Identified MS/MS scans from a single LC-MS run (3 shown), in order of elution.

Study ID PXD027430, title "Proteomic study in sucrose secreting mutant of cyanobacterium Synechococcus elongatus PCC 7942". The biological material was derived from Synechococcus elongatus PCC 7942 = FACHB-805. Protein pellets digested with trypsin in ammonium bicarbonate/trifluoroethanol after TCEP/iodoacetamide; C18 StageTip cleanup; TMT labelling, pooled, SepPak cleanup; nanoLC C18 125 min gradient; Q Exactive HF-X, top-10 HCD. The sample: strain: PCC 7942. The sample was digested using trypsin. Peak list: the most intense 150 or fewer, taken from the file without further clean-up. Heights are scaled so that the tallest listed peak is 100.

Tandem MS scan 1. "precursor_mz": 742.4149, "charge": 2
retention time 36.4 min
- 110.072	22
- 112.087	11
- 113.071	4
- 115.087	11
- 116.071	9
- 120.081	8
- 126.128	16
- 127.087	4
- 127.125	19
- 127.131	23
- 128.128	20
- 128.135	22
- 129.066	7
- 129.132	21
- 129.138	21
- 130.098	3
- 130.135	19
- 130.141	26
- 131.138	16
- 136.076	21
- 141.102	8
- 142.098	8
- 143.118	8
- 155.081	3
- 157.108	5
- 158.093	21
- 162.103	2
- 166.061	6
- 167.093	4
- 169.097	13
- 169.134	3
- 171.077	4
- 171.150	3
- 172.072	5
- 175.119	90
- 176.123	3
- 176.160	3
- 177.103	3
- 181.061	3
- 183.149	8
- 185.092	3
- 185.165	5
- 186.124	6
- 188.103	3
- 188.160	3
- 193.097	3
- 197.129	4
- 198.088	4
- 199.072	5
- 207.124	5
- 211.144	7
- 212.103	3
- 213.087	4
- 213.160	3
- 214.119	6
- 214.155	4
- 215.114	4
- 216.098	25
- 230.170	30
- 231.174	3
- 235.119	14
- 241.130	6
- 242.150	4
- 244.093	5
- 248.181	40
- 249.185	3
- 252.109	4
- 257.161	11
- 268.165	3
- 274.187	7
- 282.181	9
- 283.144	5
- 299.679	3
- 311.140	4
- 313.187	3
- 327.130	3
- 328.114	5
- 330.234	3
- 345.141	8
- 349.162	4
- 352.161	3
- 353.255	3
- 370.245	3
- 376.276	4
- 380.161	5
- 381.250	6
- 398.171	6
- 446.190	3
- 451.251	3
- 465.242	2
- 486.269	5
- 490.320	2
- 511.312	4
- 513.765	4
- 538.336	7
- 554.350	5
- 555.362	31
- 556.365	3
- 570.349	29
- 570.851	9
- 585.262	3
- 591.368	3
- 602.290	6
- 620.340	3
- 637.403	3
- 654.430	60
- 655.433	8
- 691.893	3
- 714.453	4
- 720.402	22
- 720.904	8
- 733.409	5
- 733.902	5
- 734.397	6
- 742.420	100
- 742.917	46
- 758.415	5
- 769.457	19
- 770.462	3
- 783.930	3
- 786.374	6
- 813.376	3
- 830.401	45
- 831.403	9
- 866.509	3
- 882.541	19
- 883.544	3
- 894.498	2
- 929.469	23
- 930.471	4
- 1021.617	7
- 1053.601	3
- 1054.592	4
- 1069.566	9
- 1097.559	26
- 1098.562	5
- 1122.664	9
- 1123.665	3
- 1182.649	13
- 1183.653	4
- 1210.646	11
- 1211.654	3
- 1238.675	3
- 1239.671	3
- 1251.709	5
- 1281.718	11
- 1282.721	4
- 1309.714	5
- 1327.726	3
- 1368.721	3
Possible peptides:
#1 TNETRLDVPAIVR: near certain, 99%
Peak assignments: [(112.087, "imm. R-NH3"), (126.128, "reporter ion"), (127.125, "reporter ion"), (127.131, "reporter ion"), (128.128, "reporter ion"), (128.135, "reporter ion"), (129.132, "reporter ion"), (129.138, "reporter ion"), (130.135, "reporter ion"), (130.141, "reporter ion"), (131.138, "reporter ion"), (141.102, "internal-PA-CO"), (157.108, "y_1-H2O+"), (158.093, "y_1-NH3+"), (169.097, "internal-PA"), (169.134, "internal-VP-CO"), (175.119, "y_1+"), (176.123, "y_1+ isotope"), (185.165, "internal-IV-CO"), (188.103, "a_2+"), (197.129, "internal-VP"), (198.088, "b_2-H2O+"), (199.072, "b_2-NH3+"), (213.160, "internal-IV"), (216.098, "b_2+"), (244.093, "internal-NE"), (257.161, "y_2-NH3+"), (268.165, "internal-VPA"), (274.187, "y_2+"), (282.181, "internal-PAI"), (327.130, "b_3-H2O+"), (328.114, "b_3-NH3+"), (345.141, "b_3+"), (370.245, "y_3-NH3+"), (381.250, "internal-VPAI"), (446.190, "b_4+"), (465.242, "b_8++"), (486.269, "internal-TRLD"), (511.312, "y_9-NH3++"), (513.765, "b_9++"), (538.336, "y_5-NH3+"), (555.362, "y_5+"), (556.365, "y_5+ isotope"), (570.349, "y_10++"), (570.851, "y_10++ isotope"), (585.262, "b_5-NH3+"), (602.290, "b_5+"), (637.403, "y_6-NH3+"), (654.430, "y_6+"), (655.433, "y_6+ isotope"), (691.893, "y_12++"), (733.409, "precursor-H2O++"), (733.902, "precursor-NH3++"), (734.397, "precursor-NH3++ isotope"), (742.420, "precursor++"), (742.917, "precursor++ isotope"), (769.457, "y_7+"), (770.462, "y_7+ isotope"), (813.376, "b_7-NH3+"), (830.401, "b_7+"), (831.403, "b_7+ isotope"), (882.541, "y_8+"), (883.544, "y_8+ isotope"), (929.469, "b_8+"), (930.471, "b_8+ isotope"), (1021.617, "y_9-NH3+"), (1069.566, "a_10+"), (1097.559, "b_10+"), (1098.562, "b_10+ isotope"), (1122.664, "y_10-NH3+"), (1123.665, "y_10-NH3+ isotope"), (1182.649, "a_11+"), (1183.653, "a_11+ isotope"), (1210.646, "b_11+"), (1211.654, "b_11+ isotope"), (1251.709, "y_11-NH3+"), (1281.718, "a_12+"), (1282.721, "a_12+ isotope"), (1309.714, "b_12+")]

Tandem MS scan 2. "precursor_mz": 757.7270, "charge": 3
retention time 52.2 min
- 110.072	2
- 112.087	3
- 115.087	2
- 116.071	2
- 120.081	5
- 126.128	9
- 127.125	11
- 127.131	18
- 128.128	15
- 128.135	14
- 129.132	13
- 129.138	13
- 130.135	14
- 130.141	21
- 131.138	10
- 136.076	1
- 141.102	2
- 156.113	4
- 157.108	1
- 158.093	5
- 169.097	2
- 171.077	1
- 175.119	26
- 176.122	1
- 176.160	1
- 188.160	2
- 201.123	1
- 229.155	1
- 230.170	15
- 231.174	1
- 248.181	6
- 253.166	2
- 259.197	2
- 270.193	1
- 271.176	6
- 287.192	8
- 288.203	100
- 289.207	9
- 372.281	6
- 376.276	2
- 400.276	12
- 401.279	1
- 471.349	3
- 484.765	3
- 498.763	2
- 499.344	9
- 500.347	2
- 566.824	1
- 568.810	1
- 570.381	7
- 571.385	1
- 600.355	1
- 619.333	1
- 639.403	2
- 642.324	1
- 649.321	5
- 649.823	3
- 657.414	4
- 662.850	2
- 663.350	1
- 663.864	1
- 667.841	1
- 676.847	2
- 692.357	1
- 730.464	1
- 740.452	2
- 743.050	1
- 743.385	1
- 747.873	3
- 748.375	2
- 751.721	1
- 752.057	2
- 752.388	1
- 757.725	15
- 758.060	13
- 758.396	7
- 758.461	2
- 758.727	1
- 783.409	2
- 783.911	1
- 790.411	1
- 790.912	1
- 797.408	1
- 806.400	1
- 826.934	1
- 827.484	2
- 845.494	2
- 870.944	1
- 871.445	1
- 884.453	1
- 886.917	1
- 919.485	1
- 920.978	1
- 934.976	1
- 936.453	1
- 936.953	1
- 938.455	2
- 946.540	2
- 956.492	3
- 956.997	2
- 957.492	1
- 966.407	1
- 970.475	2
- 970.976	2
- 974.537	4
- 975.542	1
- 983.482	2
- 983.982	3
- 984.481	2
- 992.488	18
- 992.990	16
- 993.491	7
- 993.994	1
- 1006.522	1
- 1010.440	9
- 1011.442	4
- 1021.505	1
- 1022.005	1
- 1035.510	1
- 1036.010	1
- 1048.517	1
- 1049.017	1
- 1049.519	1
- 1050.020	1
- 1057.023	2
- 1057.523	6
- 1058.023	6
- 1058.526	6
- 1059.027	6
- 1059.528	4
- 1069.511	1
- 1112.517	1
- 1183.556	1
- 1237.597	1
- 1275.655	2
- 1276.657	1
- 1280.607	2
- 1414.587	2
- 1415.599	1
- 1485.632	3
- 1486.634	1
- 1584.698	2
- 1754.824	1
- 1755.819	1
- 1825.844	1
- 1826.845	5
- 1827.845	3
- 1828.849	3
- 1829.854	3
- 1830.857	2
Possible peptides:
#1 [+229.1629]-GLVASTSEPATSINTSTDLR plus a sodium ion in place of a proton (+21.982 Da), site not determined: very likely, 90%
Peak assignments: [(112.087, "imm. R-NH3"), (126.128, "reporter ion"), (127.125, "reporter ion"), (127.131, "reporter ion"), (128.128, "reporter ion"), (128.135, "reporter ion"), (129.132, "reporter ion"), (129.138, "reporter ion"), (130.135, "reporter ion"), (130.141, "reporter ion"), (131.138, "reporter ion"), (141.102, "internal-PA-CO"), (157.108, "y_1-H2O+"), (158.093, "y_1-NH3+"), (169.097, "internal-PA"), (175.119, "y_1+"), (176.122, "y_1+ isotope"), (201.123, "internal-SI"), (230.170, "intact tag"), (231.174, "intact tag isotope"), (259.197, "a_1+"), (270.193, "y_2-H2O+"), (271.176, "y_2-NH3+"), (287.192, "b_1+"), (288.203, "y_2+"), (289.207, "y_2+ isotope"), (372.281, "a_2+"), (400.276, "b_2+"), (401.279, "b_2+ isotope"), (471.349, "a_3+"), (499.344, "b_3+"), (500.347, "b_3+ isotope"), (570.381, "b_4+"), (571.385, "b_4+ isotope"), (639.403, "b_5-H2O+"), (657.414, "b_5+"), (692.357, "y_6+"), (740.452, "b_6-H2O+"), (751.721, "precursor-H2O+++"), (752.057, "precursor-H2O+++ isotope"), (752.388, "precursor-H2O+++ 2nd isotope"), (757.725, "precursor+++"), (758.060, "precursor+++ isotope"), (758.396, "precursor+++ 2nd isotope"), (758.727, "precursor+++ 3rd isotope"), (806.400, "y_7+"), (827.484, "b_7-H2O+"), (845.494, "b_7+"), (886.917, "y_17++"), (919.485, "y_8+"), (936.453, "y_18++"), (936.953, "y_18++ isotope"), (1006.522, "y_9+"), (1275.655, "y_12+"), (1276.657, "y_12+ isotope"), (1754.824, "y_17-H2O+"), (1755.819, "y_17-H2O+ isotope")]

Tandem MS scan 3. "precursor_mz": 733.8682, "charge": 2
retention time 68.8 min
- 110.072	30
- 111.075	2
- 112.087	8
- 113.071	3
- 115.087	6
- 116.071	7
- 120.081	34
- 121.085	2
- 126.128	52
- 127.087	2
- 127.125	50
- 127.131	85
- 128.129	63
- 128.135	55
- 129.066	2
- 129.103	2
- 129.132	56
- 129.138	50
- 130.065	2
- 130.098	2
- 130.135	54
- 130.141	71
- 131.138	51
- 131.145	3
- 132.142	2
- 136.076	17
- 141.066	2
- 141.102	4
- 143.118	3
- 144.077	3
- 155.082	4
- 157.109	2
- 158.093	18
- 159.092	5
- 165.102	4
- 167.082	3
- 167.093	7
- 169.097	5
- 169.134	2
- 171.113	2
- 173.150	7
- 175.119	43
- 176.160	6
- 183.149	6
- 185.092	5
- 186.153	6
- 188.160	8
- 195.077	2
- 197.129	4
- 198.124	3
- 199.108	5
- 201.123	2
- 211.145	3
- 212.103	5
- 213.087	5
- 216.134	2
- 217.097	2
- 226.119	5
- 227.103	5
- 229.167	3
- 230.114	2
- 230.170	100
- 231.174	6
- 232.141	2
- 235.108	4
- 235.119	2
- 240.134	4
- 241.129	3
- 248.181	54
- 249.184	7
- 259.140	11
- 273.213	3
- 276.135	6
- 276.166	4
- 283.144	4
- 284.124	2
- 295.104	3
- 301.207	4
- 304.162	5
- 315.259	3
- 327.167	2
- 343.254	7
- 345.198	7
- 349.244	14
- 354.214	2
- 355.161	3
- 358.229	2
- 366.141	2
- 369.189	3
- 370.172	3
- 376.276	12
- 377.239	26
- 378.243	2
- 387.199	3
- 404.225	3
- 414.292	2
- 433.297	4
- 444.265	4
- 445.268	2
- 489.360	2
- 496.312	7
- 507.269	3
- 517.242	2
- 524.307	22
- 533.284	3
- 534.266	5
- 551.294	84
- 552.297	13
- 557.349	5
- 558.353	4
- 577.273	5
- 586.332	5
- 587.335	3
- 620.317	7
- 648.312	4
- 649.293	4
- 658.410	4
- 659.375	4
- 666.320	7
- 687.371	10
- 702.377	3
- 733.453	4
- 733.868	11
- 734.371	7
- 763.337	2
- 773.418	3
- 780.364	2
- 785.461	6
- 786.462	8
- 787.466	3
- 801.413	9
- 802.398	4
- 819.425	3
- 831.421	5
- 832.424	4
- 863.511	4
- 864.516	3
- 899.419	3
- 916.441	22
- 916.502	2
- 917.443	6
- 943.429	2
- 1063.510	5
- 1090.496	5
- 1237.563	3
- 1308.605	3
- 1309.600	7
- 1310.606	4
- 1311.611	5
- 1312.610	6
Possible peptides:
#1 [+229.1629]-FFYNN[+0.9840]FQTR: near certain, 99%
Peak assignments: [(112.087, "imm. R-NH3"), (120.081, "imm. F"), (121.085, "imm. F isotope"), (126.128, "reporter ion"), (127.125, "reporter ion"), (127.131, "reporter ion"), (128.129, "reporter ion"), (128.135, "reporter ion"), (129.132, "reporter ion"), (129.138, "reporter ion"), (130.135, "reporter ion"), (130.141, "reporter ion"), (131.138, "reporter ion"), (131.145, "reporter ion"), (132.142, "reporter ion isotope"), (136.076, "imm. Y"), (157.109, "y_1-H2O+"), (158.093, "y_1-NH3+"), (175.119, "y_1+"), (212.103, "internal-QT-H2O"), (230.114, "internal-QT"), (230.170, "intact tag"), (231.174, "intact tag isotope"), (259.140, "y_2-NH3+"), (276.135, "internal-FQ"), (276.166, "y_2+"), (349.244, "a_1+"), (377.239, "b_1+"), (378.243, "b_1+ isotope"), (387.199, "y_3-NH3+"), (404.225, "y_3+"), (496.312, "a_2+"), (524.307, "b_2+"), (533.284, "y_4-H2O+"), (534.266, "y_4-NH3+"), (551.294, "y_4+"), (552.297, "y_4+ isotope"), (648.312, "y_5-H2O+"), (649.293, "y_5-NH3+"), (659.375, "a_3+"), (666.320, "y_5+"), (687.371, "b_3+"), (733.868, "precursor++"), (734.371, "precursor++ isotope"), (763.337, "y_6-NH3+"), (773.418, "a_4+"), (780.364, "y_6+"), (801.413, "b_4+"), (899.419, "b_5-NH3+"), (916.441, "b_5+"), (917.443, "b_5+ isotope"), (943.429, "y_7+"), (1063.510, "b_6+"), (1090.496, "y_8+")]